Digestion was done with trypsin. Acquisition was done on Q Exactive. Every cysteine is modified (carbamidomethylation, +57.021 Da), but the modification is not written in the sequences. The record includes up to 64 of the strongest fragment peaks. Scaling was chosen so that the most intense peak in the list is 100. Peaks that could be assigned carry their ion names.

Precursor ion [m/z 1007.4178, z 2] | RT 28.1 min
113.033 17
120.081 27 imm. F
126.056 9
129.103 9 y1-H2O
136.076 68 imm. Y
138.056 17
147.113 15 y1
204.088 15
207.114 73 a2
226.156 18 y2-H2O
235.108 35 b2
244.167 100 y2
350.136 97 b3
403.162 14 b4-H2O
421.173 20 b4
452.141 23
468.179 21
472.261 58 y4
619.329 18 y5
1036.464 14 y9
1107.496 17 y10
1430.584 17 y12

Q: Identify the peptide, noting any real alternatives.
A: SFDAYYCAGACEFPMPK
Confidence: firm, 99%

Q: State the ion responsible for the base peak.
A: The ion y2 gives the peak at m/z 244.167; it corresponds to the last 2 residues (PK), charge 1+.

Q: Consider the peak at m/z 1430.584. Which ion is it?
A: m/z 1430.584 represents y12, namely the last 12 residues (YCAGACEFPMPK), charge 1+.